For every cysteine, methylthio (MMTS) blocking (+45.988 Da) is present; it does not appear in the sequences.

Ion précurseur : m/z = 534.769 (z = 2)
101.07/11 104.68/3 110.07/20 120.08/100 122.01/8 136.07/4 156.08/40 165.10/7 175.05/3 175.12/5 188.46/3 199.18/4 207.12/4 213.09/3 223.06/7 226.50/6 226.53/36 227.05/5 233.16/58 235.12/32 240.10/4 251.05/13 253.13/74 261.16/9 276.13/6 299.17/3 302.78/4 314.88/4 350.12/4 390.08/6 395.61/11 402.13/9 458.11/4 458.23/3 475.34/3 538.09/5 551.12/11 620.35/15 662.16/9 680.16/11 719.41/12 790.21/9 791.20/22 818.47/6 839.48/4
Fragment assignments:
ion	m/z
y1 +R	175.12
y6	620.35
y7 +V	719.41
b2 +TC	251.05
b3 +V	350.12
a2	223.06
internal GFA	276.13
immonium F	120.08
First choice: TCVVGFAGLR - 90%
Modifications: only the fixed ones
Formula: C46H77N13O12S2
Calculated monoisotopic mass: 1067.5256 Da
Bond coverage: 4 of 9
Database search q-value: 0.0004
Protein match: Telomere length regulation protein TEL2 homolog (TELO2, Q9Y4R8)
Position in protein: 567-576
Precursor neutral mass: 1067.523 Da

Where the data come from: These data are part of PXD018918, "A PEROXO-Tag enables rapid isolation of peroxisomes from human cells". Material from Homo sapiens was analysed. The sample: strain: HEK293T; material: whole-cell lysate; extract: none (whole-cell digest); pool: Control-PEROXO and HA-PEROXO cells combined, high pH fractionated. Digestion of the proteins employed trypsin. Instrument used: Q Exactive HF-X.